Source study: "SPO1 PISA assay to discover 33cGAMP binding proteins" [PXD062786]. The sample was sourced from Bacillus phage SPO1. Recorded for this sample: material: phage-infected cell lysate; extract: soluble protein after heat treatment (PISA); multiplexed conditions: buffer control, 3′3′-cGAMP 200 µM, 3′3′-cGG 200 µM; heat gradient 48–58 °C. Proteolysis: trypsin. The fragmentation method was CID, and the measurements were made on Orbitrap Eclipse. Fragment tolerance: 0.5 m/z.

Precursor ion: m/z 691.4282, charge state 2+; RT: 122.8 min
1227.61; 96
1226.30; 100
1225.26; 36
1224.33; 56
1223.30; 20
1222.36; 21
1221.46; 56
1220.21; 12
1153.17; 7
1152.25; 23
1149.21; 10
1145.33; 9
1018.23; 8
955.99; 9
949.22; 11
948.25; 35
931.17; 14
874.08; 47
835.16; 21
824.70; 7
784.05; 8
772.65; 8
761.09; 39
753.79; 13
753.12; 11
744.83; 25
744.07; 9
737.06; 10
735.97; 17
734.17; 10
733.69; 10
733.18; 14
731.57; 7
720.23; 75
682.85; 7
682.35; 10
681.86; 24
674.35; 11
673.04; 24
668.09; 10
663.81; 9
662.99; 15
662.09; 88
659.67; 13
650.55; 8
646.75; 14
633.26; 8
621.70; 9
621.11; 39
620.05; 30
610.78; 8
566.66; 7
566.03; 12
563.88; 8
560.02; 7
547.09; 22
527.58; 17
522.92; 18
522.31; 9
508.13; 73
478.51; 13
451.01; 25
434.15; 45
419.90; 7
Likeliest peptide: (+304.21)-ELDVLGK(+304.21) 98%
PTMs: a TMTpro tag on the N-terminus and a TMTpro tag on K7
Molecular formula: C50[13C]14H110N10[15N]4O18
Theoretical neutral mass: 1380.8474 Da
Intensity explained: 39%
Bond coverage: 6 of 6
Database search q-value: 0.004
Measured neutral mass: 1380.842 Da
Order taken from the database: none
Peak annotations: 662.09 [b3], 720.23 [y4], 508.13 [y2], 874.08 [b5], 434.15 [b1], 761.09 [b4], 621.11 [y3], 948.25 [y6], 451.01 [y1], 547.09 [b2], 835.16 [y5], 662.99 [b3 isotope], 931.17 [b6], 949.22 [y6 isotope], 682.35 [precursor-H2O++]